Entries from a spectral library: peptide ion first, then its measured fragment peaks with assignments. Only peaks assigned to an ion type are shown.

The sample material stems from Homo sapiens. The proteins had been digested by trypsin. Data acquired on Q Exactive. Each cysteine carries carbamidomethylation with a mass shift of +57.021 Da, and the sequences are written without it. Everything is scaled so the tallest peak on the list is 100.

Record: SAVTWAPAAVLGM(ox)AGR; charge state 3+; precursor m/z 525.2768
131.082 : 4 = a2
141.102 : 1 = AP-CO internal
159.077 : 5 = b2
159.092 : 2 = imm W
169.098 : 4 = AP internal
175.119 : 2 = y1
201.124 : 2 = VT internal
217.100 : 1 = y4-NH3^2
240.134 : 12 = b3-H2O
258.145 : 3 = b3
288.134 : 3 = TW internal
303.177 : 4 = y3
339.201 : 5 = PAAV internal
443.237 : 81 = y5-CH4SO
450.212 : 6 = y4
479.764 : 5 = y10^2
507.234 : 100 = y5
527.263 : 8 = b5-H2O
556.322 : 90 = y6-CH4SO
598.298 : 24 = b6-H2O
616.308 : 10 = b6
620.322 : 69 = y6
655.386 : 16 = y7-CH4SO
726.429 : 20 = y8-CH4SO
790.429 : 20 = y8
797.462 : 19 = y9-CH4SO
Match confidence: 0.99

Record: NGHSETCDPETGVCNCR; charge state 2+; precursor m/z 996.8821
291.120 : 2 = b3-H2O
309.130 : 2 = b3
396.162 : 1 = b4
525.207 : 1 = b5
609.224 : 3 = y4
765.318 : 5 = y6
883.300 : 4 = b8-H2O
901.313 : 12 = b8
911.355 : 7 = y15^2
1092.456 : 100 = y9
1207.480 : 7 = y10
1367.515 : 13 = y11
1468.558 : 16 = y12
1684.639 : 36 = y14
Match confidence: 0.99

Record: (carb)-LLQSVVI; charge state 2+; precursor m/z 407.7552
129.103 : 14 = a1
132.102 : 26 = y1
157.097 : 22 = b1
231.171 : 14 = y2
270.182 : 28 = b2
297.155 : 22 = QSV-H2O internal
311.171 : 53 = LQS-H2O internal
315.168 : 6 = QSV internal
329.182 : 13 = LQS internal
398.240 : 17 = b3
414.234 : 7 = QSVV internal
467.261 : 100 = b4-H2O
485.271 : 26 = b4
Match confidence: 0.90